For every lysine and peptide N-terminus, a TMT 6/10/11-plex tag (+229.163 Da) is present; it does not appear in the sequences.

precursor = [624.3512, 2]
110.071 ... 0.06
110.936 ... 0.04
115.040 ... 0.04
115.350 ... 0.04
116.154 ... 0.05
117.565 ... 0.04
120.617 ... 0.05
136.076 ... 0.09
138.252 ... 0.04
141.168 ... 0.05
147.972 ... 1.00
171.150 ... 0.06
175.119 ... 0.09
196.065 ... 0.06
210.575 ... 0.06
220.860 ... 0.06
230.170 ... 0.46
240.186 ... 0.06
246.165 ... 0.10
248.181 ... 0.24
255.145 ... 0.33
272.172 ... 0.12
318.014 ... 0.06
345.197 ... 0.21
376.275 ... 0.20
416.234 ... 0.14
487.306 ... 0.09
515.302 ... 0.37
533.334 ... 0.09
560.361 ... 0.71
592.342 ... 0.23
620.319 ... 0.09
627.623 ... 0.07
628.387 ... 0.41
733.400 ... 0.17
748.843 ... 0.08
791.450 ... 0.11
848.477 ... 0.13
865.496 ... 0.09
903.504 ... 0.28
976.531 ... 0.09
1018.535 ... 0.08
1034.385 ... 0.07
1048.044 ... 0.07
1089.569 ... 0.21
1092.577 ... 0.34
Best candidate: DAVIYGQPR, probability 99%
Molecular formula: C53[13C]4H91N14[15N]O16; Calculated monoisotopic mass: 1246.6873 Da; Precursor mass error: +0.5 ppm; Cleavages seen: 8 of 8; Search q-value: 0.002; Protein: serine C-palmitoyltransferase (SPTLC3, A0A8C0P1K5); Protein positions: 331-339; Protein's organism: Canis lupus; Precursor neutral mass: 1246.688 Da
Peak annotations:
* 175.119 = y1
* 272.172 = y2
* 620.319 = y5
* 733.400 = y6
* 903.504 = y8
* 345.197 = b1
* 416.234 = b2
* 515.302 = b3
* 628.387 = b4
* 791.450 = b5
* 848.477 = b6
* 976.531 = b7
* 255.145 = y2-NH3
* 487.306 = a3
* 136.076 = immonium Y
* 230.170 = whole tag

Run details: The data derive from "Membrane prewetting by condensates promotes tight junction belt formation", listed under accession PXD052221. Taxon: Canis lupus familiaris. APEX2 biotin-phenol labelling, SP3 digestion with trypsin, TMT10plex labelling, high-pH fractionation into 6 fractions, nanoLC on Orbitrap Fusion Lumos, data-dependent acquisition. Sample details: strain: MDCK-II. Proteolytic enzyme: trypsin. Mass spectrometer used: Orbitrap Fusion Lumos.